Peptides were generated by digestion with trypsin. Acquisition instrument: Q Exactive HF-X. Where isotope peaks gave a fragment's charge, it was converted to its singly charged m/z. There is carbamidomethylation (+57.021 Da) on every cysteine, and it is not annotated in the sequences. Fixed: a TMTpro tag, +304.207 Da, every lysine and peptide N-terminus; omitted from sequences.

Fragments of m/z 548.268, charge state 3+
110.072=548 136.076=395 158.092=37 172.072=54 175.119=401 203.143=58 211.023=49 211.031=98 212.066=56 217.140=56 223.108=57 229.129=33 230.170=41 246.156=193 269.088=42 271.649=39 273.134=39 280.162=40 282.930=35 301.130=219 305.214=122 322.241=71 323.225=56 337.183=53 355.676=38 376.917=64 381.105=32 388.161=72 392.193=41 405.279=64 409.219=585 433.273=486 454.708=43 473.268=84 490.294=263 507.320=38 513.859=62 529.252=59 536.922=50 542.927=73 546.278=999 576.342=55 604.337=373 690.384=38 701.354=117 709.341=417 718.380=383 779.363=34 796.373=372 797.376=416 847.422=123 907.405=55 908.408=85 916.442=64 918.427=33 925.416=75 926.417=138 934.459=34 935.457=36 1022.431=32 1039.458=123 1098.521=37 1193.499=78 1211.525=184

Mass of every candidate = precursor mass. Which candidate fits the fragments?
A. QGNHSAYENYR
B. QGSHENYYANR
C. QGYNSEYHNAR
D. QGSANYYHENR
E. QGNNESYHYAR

The peptide is QGNNESYHYAR (E). b and y ion matches: 5 for A, 3 for B, 4 for C, 3 for D and 14 for E.

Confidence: secure
Fragment assignments: imm. H (110.072) | imm. Y (136.076) | y1-NH3 (158.092) | int(GN) (172.072) | y1 (175.119) | y2-NH3 (229.129) | y2 (246.156) | int(YH-CO) (273.134) | int(YH) (301.130) | whole tag (305.214) | int(SYH) (388.161) | y3-NH3 (392.193) | a1 (405.279) | y3 (409.219) | b1 (433.273) | b2-NH3 (473.268) | b2 (490.294) | y4-NH3 (529.252) | y4 (546.278) | a3 (576.342) | b3 (604.337) | a4 (690.384) | b4-NH3 (701.354) | y5 (709.341) | b4 (718.380) | y6 (796.373) | b5 (847.422) | y7-H2O (907.405) | b6-H2O (916.442) | y7 (925.416) | b6 (934.459) | b6 M+1 (935.457) | y8-NH3 (1022.431) | y8 (1039.458) | y10-NH3 (1193.499)